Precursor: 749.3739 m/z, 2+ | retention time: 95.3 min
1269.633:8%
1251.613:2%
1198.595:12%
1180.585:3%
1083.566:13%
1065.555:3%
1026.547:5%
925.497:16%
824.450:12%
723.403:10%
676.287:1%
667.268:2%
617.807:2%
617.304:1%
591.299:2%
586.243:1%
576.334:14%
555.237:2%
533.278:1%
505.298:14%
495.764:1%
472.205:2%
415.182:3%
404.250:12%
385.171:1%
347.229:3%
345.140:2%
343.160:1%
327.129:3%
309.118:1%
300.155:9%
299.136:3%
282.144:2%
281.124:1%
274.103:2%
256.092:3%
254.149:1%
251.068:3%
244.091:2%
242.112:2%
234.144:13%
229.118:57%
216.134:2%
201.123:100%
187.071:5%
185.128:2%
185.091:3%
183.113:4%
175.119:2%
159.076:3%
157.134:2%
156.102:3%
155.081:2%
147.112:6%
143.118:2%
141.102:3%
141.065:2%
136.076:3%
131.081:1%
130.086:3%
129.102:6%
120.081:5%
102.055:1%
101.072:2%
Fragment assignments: Imm-F 120.08 | y1-H2O 129.10 | y1-NH3 130.09 | internal GT-CO 131.08 | internal GT-H2O 141.07 | y1 147.11 | internal LA-CO 157.13 | internal GT 159.08 | internal LA 185.13 | internal AN(+0.98) 187.07 | a2 201.12 | y2-H2O 216.13 | b2 229.12 | y2 234.14 | internal AN(+0.98)G 244.09 | internal N(+0.98)GT-H2O 256.09 | internal N(+0.98)GT 274.10 | b3-H2O 282.14 | b3 300.16 | internal AN(+0.98)GT 345.14 | y3 347.23 | y4 404.25 | b4 415.18 | b5 472.21 | y5 505.30 | y11-H2O^2 533.28 | b6-H2O 555.24 | y6 576.33 | y7 723.40 | y8 824.45 | y9 925.50 | y10 1026.55 | y11-H2O 1065.56 | y11 1083.57 | y12-H2O 1180.59 | y12 1198.60 | y13-H2O 1251.61 | y13 1269.63
Hits:
  DLAN(+0.98)GTTTFATGLSK, almost certain
Theoretical neutral mass: 1496.7359 Da; Bond coverage: 13 of 14; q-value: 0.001; From protein: Uncharacterized protein (D9Q98_002867, A0A9D4TUC4); Protein positions: 204-218; Species: Chlorella vulgaris; Measured neutral mass: 1496.733 Da; Order not fixed by the main ion series: D1-L2

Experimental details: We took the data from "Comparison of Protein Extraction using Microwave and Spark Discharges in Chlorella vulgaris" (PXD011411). The sample under study is from Chlorella vulgaris. Conditions of this sample: material: whole cells; treatment: spark discharge; extract: pellet; time: directly processed. Protease for the digest: trypsin. Precursors were fragmented using HCD; instrument: Q Exactive.